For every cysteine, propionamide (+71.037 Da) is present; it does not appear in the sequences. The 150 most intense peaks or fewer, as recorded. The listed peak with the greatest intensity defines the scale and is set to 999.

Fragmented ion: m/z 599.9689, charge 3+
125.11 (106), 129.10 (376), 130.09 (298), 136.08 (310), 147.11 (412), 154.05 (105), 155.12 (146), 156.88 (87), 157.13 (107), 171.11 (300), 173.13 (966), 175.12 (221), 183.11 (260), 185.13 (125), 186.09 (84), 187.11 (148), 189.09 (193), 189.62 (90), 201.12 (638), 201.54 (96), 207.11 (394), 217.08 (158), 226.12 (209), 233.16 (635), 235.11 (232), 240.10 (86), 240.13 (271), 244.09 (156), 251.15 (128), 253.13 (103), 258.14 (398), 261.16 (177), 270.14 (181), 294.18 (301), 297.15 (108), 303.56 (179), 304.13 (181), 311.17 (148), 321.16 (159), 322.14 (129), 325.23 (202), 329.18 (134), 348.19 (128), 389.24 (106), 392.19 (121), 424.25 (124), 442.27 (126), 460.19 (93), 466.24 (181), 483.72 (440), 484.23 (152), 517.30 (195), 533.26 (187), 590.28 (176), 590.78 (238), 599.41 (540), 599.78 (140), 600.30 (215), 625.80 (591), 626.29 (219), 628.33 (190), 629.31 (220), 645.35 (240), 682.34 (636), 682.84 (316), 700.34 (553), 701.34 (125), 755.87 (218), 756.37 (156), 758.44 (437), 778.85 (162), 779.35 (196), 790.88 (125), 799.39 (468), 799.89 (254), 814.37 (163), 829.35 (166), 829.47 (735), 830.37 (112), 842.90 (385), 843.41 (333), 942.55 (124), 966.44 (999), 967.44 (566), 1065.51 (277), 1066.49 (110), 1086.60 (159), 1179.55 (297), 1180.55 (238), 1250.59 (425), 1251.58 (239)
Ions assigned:
175.12,y1+ +R
466.24,y3+ +YQ
629.31,y4+ +Y
700.34,y5+ +A
966.44,y7+ +HE
483.72,y7++
1065.51,y8+ +V
533.26,y8++
1179.55,y9+ +N
590.28,y9++
1250.59,y10+ +A
625.80,y10++
682.34,y11++ +L
755.87,y12++ +F
799.39,y13++ +S
842.90,y14++ +S
201.12,b2+ +LS
790.88,y13-NH3++
183.11,b2-H2O+
270.14,b3-H2O+
173.13,a2+
157.13,internal LA-CO
185.13,internal LA
186.09,internal AN
207.11,internal SF-CO
233.16,internal FL-CO
235.11,internal SF
261.16,internal FL
304.13,internal SSF-H2O
322.14,internal SSF
348.19,internal SFL
136.08,imm(Y)
484.23,y7++ isotope
590.78,y9++ isotope
682.84,y11++ isotope
701.34,y5+ isotope
756.37,y12++ isotope
799.89,y13++ isotope
843.41,y14++ isotope
967.44,y7+ isotope
1180.55,y9+ isotope
1251.58,y10+ isotope
Matches:
#1 LSSFLANVHEAYYQR [high]
Elemental formula: C82H120N22O24
Error: +0.2 ppm
Protein: N-acetylgalactosamine kinase (GALK2, A0AAA9SZH8)
Residues: 450-464
Protein's organism: Bos taurus
Neutral mass: 1796.885 Da
Residues the ladder does not order: H9-E10, Y13-Q14

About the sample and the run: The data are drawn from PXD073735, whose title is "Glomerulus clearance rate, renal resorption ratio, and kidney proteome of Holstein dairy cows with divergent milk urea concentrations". Sample source (organism): Bos taurus. Sample conditions: strain: German Holstein; material: kidney cortex and medulla; medium: total mixed ration, 15% crude protein. Protease used: trypsin. For these measurements the instrument was Q Exactive HF.